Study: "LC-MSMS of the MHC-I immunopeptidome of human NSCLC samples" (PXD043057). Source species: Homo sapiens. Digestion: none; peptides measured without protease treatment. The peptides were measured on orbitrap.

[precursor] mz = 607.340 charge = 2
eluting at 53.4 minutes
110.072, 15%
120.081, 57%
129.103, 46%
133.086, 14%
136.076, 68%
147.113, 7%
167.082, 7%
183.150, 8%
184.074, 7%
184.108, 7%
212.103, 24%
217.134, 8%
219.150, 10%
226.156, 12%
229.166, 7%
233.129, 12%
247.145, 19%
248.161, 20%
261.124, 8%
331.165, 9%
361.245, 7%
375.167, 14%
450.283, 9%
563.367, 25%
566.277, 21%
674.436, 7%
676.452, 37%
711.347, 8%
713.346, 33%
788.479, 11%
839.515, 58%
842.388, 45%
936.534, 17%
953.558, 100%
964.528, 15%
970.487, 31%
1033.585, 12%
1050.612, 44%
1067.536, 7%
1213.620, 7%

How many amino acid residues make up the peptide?
It contains 9 residues.

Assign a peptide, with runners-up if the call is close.
YPNYLIRKF
Estimated confidence: 0.99
Not ruled out: n/a

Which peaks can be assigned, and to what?
| m/z | ion |
|---|---|
| 120.081 | imm(F) |
| 136.076 | imm(Y) |
| 184.108 | internal PN-CO |
| 212.103 | internal PN |
| 233.129 | a2 |
| 261.124 | b2 |
| 375.167 | b3 |
| 450.283 | y3 |
| 563.367 | y4 |
| 676.452 | y5 |
| 839.515 | y6 |
| 936.534 | y7-NH3 |
| 953.558 | y7 |
| 1033.585 | y8-NH3 |
| 1050.612 | y8 |